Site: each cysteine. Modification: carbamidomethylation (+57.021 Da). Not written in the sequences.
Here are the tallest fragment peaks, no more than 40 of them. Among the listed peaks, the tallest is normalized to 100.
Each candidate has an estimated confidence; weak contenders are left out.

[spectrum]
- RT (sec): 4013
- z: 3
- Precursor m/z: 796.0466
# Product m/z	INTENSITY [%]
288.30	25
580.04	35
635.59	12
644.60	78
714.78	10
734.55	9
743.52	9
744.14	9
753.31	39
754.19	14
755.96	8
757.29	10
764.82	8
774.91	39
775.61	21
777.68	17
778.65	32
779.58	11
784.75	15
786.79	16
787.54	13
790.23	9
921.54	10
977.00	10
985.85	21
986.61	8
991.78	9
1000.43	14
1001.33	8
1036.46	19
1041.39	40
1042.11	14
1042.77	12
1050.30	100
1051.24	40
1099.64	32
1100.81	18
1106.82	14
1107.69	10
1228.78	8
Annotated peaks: 288.30 [y2]; 580.04 [y9²⁺]; 644.60 [y10²⁺]; 753.31 [y19³⁺]; 757.29 [b7]; 1099.64 [b10]; 714.78 [b13²⁺]; 778.65 [b14²⁺]; 985.85 [b17²⁺]; 1050.30 [b18²⁺]; 1106.82 [b19²⁺]; 790.23 [prec-H2O³⁺]
Matches: {"EGALQEERADEAQQREEELR": "fairly confident"}
Mods: none
Precursor mass error: +1.0 ppm
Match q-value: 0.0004
Protein: FYVE and coiled-coil domain-containing protein 1 (FYCO1, Q9BQS8)
Protein positions: 852-871
Organism: Homo sapiens

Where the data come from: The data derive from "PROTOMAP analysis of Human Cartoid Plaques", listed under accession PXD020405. The sample analysed here came from Homo sapiens. Sample details: material: carotid atherosclerotic plaque tissue; clinical group: carotid atherosclerosis; method: SDS-PAGE in-gel tryptic digest, label-free LC-MS/MS; fraction: gel band 2. The digestion used trypsin. Fragmentation type: CID. Fragment tolerance: 0.5 m/z.